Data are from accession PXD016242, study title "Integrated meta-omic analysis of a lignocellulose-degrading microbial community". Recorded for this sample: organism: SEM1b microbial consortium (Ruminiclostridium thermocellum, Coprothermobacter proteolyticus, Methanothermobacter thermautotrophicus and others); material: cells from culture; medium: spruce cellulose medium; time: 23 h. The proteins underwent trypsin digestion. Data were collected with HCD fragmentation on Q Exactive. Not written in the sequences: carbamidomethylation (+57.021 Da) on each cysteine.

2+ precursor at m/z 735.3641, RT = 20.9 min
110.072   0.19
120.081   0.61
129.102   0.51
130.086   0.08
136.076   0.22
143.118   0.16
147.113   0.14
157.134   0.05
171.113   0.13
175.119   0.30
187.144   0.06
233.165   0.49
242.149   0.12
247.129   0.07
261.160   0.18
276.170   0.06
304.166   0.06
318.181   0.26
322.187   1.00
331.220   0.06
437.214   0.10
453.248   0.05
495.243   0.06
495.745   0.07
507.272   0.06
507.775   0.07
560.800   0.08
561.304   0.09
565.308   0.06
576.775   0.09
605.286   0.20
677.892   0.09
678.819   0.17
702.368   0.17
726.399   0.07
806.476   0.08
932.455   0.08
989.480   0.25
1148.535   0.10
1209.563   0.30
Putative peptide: LFGYGTEHKDFR [0.99]
Elemental formula: C68H96N18O19; Monoisotopic mass: 1468.7099 Da; Precursor error: +2.5 ppm; Share of listed intensity explained: 70%; Cleavages seen: 10 of 11; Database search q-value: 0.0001; Source protein: Type I phosphodiesterase/nucleotide pyrophosphatase (Cthe_1517, A3DFL6)
Interpreted peaks: y2 = 322.187; imm(F) = 120.081; a2 = 233.165; y10 = 1209.563; y1 = 175.119; b3 = 318.181; y8 = 989.480; imm(Y) = 136.076; y10^2 = 605.286; imm(H) = 110.072; b2 = 261.160; y5 = 702.368; y11^2 = 678.819; b10 = 1148.535; y3 = 437.214; y9^2 = 576.775; y7 = 932.455; y8^2 iso1 = 495.745; y4 = 565.308; y8^2 = 495.243